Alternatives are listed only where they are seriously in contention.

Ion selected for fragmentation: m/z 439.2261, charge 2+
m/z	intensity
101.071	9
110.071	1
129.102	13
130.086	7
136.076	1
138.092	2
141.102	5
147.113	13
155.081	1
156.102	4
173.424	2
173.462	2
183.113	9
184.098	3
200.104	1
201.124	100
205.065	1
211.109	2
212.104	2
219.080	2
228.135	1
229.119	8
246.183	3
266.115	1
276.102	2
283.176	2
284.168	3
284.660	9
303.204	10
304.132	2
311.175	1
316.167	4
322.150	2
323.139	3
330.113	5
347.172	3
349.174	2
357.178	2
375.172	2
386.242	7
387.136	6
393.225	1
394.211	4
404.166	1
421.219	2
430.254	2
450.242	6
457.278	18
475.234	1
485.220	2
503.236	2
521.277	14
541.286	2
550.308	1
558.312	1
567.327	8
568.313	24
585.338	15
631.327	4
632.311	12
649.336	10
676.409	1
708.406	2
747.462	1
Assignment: DLQAM[Oxidation]GVK
Conf.: 99%
Modifications: oxidation on M5
Molecular formula: C36H64N10O13S
Precursor error: +0.2 ppm
Share of listed intensity explained: 66%
Backbone bonds with an ion: 6 of 7
From protein: Fructose-1,6-bisphosphatase (glpX, D5RCD7)
Protein positions: 183-190
Species: Fusobacterium nucleatum
Order taken from the database: D1-L2
Assignments:
- a2, 201.124
- y5-CH4SO, 457.278
- y6-CH4SO, 585.338
- y5, 521.277
- y1-H2O, 129.102
- y1, 147.113
- y6-NH3, 632.311
- y6, 649.336
- y3, 303.204
- imm(Q), 101.071
- b2, 229.119
- y4-CH4SO, 386.242
- y1-NH3, 130.086
- y4, 450.242
- y2, 246.183
- internal AM[Oxidation], 219.080
- internal M[Oxidation]GV, 304.132
- internal AM[Oxidation]G, 276.102
- b2-H2O, 211.109
- internal AM[Oxidation]GV, 375.172
- b3, 357.178
- internal QA, 200.104
- internal M[Oxidation]G, 205.065

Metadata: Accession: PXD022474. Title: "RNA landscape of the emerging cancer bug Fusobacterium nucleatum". In terms of species, the sample is from Fusobacterium nucleatum subsp. nucleatum ATCC 23726. Sample conditions: strain: ATCC 23726. Digest: trypsin. Fragment spectra were generated by HCD and measured on Orbitrap Fusion.